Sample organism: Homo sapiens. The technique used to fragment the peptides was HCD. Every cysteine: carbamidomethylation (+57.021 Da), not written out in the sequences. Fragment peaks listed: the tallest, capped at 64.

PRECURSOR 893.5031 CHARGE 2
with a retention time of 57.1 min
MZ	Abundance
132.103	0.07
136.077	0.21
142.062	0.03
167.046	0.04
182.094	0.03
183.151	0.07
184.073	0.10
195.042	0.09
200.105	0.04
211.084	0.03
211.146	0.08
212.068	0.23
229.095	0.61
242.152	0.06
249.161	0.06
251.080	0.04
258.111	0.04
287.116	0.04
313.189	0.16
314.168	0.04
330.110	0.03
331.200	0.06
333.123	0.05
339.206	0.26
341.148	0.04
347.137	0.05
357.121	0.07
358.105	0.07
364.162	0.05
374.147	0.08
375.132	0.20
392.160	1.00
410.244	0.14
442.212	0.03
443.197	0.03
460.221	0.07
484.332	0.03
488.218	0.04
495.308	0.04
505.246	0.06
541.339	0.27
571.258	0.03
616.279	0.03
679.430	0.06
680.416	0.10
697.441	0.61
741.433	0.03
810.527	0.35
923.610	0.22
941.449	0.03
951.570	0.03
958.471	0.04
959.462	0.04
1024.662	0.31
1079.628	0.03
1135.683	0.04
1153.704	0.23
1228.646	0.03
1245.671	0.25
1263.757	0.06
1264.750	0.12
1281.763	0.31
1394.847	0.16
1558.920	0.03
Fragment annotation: b3 (392.160), y6 (697.441), b2 (229.095), y7 (810.527), y11 (1281.763), y9 (1024.662), y5 (541.339), int(PLQ) (339.206), b10 (1245.671), y10 (1153.704), b2-NH3 (212.068), y8 (923.610), immonium Y (136.077), b3-NH3 (375.132), y12 (1394.847), y3-H2O (313.189), int(PLQA) (410.244), y6-NH3 (680.416), int(PL) (211.146), b3-H2O (374.147), y1 (132.103), int(PL-CO) (183.151), y3 (331.200), int(IQ) (242.152), b4 (505.246), y11-H2O (1263.757), a3 (364.162), b4-NH3 (488.218), y10-H2O (1135.683), int(QA) (200.105), int(RPLQ) (495.308), b8-NH3 (959.462), b8-H2O (958.471), int(QE) (258.111), b2-H2O (211.084), int(TLLR) (484.332), b10-NH3 (1228.646), b5-NH3 (616.279)
Plausible peptides: {"NNYIQETLLRPLQAL": "99%"}
PTMs: none
Share of listed intensity explained: 84%
Species: Homo sapiens
Observed mass: 1784.992 Da